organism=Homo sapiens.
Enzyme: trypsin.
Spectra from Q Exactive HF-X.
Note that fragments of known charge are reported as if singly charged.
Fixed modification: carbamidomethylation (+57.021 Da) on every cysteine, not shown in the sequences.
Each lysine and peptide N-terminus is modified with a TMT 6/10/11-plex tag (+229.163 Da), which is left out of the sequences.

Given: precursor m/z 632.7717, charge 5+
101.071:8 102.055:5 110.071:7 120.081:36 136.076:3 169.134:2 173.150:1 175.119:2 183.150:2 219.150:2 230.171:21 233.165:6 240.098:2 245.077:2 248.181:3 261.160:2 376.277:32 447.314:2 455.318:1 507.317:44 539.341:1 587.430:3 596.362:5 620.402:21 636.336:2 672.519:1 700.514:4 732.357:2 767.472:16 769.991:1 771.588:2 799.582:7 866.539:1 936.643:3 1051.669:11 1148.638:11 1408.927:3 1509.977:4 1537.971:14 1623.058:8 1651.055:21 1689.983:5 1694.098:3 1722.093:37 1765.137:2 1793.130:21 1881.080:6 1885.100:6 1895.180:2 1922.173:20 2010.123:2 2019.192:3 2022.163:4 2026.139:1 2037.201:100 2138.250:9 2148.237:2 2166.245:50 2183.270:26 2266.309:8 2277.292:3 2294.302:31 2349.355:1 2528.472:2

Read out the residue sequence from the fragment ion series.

The precursor appears at m/z 632.7717 with charge 5+; its neutral mass is 3158.822 Da.

y series, read from the C-terminus, starting from water plus a proton (19.018):
y1 376.277: +357.259 = K(+229.16)
y2 507.317: +131.040 = M
y3 620.402: +113.085 = L/I
y4 767.472: +147.070 = F
y5 866.539: +99.067 = V
Gap between the last y ion and the whole peptide (MH+): 2293.29 = a stretch that the mass alone does not identify

b series, N-terminal end first, starting from the mass of a proton (1.007):
b1 587.430: +586.423 = K(+229.16) with the terminal +229.16
b2 700.514: +113.084 = L/I
b3 799.582: +99.068 = V
b4 936.643: +137.061 = H
b5 1051.669: +115.026 = D
b6 1408.927: +357.258 = K(+229.16)
b7 1537.971: +129.044 = E
b8 1651.055: +113.084 = L/I
b9 1722.093: +71.038 = A
b10 1793.130: +71.037 = A
b11 1922.173: +129.043 = E
b12 2037.201: +115.028 = D
b13 2166.245: +129.044 = E
b14 2294.302: +128.057 = Q

The peptide KLVHDKELAAEDEQVFLMK is the match, with a theoretical mass of 3158.818 Da. The ladders do not distinguish L from I.

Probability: 99%
Assigned peaks:
2037.201 b12
2166.245 b13
507.317 y2
1722.093 b9
120.081 Imm-F
376.277 y1
2294.302 b14
230.171 whole tag
1651.055 b8
1793.130 b10
620.402 y3
1922.173 b11
767.472 y4
1537.971 b7
1051.669 b5
2138.250 a13
2266.309 a14
101.071 Imm-Q
1623.058 a8
799.582 b3
110.071 Imm-H
233.165 internal-FL-CO
102.055 Imm-E
1509.977 a7
700.514 b2
936.643 b4
1408.927 b6
2277.292 b14-NH3
1694.098 a9
587.430 b1
2019.192 b12-H2O
245.077 internal-ED
261.160 internal-FL
771.588 a3
2148.237 b13-H2O
1765.137 a10
866.539 y5
672.519 a2